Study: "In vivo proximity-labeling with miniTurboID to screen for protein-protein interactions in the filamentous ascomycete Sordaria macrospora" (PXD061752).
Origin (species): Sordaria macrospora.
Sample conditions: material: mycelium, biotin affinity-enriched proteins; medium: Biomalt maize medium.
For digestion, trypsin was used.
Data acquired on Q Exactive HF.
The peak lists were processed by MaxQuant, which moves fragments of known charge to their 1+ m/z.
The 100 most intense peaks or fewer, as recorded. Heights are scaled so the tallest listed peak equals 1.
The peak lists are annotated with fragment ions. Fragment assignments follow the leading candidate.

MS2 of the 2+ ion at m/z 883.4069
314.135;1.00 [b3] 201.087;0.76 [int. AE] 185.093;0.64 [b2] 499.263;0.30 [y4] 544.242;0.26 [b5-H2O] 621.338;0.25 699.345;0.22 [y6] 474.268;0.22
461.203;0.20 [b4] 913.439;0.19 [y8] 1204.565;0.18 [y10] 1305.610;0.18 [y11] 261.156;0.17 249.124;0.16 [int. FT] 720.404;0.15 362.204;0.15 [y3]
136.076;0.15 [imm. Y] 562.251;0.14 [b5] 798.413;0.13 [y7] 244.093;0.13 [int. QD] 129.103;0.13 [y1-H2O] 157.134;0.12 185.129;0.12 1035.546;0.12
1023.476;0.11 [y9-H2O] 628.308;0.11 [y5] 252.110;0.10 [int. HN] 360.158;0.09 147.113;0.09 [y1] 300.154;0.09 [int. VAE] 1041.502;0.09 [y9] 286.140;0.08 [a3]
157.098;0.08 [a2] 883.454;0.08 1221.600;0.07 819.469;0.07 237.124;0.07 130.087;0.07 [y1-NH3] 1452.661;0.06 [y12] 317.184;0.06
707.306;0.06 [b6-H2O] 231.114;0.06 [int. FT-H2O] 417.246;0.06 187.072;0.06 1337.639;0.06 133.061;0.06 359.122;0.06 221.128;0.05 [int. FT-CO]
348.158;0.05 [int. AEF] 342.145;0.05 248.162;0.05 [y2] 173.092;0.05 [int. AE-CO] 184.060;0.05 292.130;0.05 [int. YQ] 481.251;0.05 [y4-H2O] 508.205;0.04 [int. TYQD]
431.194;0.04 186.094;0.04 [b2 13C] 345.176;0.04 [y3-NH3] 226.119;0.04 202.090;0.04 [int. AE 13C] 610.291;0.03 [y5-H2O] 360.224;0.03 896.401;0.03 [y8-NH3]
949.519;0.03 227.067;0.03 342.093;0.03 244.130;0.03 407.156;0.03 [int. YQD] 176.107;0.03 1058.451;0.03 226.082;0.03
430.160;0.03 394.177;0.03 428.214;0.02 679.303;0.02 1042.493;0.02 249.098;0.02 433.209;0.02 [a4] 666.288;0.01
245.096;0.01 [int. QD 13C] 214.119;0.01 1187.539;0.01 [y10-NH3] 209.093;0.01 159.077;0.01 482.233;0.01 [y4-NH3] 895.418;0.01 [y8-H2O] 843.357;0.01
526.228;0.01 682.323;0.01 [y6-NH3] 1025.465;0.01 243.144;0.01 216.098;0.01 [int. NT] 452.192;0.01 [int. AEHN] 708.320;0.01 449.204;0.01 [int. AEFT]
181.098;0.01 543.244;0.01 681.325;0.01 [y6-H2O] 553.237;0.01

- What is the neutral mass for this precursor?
  1764.799 Da, obtained as 2 × (m/z − 1.00728).

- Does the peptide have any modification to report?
  Yes, as follows: acetylation on the N-terminus.

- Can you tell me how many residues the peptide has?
  The peptide is 15 residues long.

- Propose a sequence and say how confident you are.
  [+42.0106]-AAEFTYQDVAEHNTK
Confidence: secure, 99%

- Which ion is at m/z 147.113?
  m/z 147.113 is assigned as y1, that is, the last residue (K), charge 1+.

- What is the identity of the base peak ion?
  m/z 314.135 is assigned as b3, that is, the first 3 residues (AAE), charge 1+.

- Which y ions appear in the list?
  y1, y2, y3, y4, y5, y6, y7, y8, y9, y10, y11 and y12.